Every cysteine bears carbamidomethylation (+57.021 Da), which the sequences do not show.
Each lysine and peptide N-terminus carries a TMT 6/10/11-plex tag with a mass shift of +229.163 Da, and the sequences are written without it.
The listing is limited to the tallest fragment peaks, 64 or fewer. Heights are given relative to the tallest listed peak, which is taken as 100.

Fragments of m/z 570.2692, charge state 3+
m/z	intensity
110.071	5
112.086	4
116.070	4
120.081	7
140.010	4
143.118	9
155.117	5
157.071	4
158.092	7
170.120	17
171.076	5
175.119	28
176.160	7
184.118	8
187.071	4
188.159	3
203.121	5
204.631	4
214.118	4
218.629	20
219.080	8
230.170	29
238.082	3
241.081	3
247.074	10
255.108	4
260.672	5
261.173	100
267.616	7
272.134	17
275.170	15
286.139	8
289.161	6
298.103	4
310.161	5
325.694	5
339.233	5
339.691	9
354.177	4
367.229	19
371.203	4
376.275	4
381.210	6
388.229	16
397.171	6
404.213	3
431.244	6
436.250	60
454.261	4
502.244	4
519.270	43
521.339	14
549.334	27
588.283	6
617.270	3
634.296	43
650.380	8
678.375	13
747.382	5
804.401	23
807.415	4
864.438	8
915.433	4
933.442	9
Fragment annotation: y1 +R at 175.119, y2 +N at 289.161, y3 +V at 388.229, y4 +M at 519.270, y5 +D at 634.296, y6 +L at 747.382, y7 +G at 804.401, y8 +E at 933.442, y10++ +LE at 588.283, b1 +H at 367.229, b1++ at 184.118, b2++ +S(+79.97) at 267.616, y1-NH3 at 158.092, y2-NH3 at 272.134, y3-NH3 at 371.203, y4-NH3 at 502.244, y5-NH3 at 617.270, y8-H2O at 915.433, b2-H3PO4 at 436.250, b2-H3PO4++ at 218.629, b3-H3PO4 at 549.334, b3-H3PO4++ at 275.170, b4-H3PO4 at 678.375, b4-H3PO4++ at 339.691, b5-H3PO4 at 807.415, b5-H3PO4++ at 404.213, b6-H3PO4 at 864.438, a1 at 339.233, EG internal at 187.071, VN internal at 214.118, DM-CO internal at 219.080, DM internal at 247.074, GLD internal at 286.139, immonium H at 110.071, immonium R-NH3 at 112.086, tag ion at 230.170
Putative peptide: HS(+79.97)LEEGLDMVNR (high)
Modified residues: phosphorylation on S2
Elemental formula: C65[13C]4H115N19[15N]O26PS
Precursor mass error: +0.2 ppm
Backbone bonds with an ion: 10 of 11
From protein: PABIR family member 2 (PABIR2, Q7Z309)
Protein positions: 57-68
Neutral mass: 1707.786 Da

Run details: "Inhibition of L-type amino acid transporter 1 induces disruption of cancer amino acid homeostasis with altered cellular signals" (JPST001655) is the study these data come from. Sample source (organism): Homo sapiens. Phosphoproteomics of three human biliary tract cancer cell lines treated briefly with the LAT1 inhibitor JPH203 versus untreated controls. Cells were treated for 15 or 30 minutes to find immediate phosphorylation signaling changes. Experimental condition: material: biliary tract cancer cells; strain: KKU-055; time: 30 min; extract: Fe(III)-IMAC phosphopeptide enrichment. Protease used: trypsin. Mass spectrometer used: Q Exactive.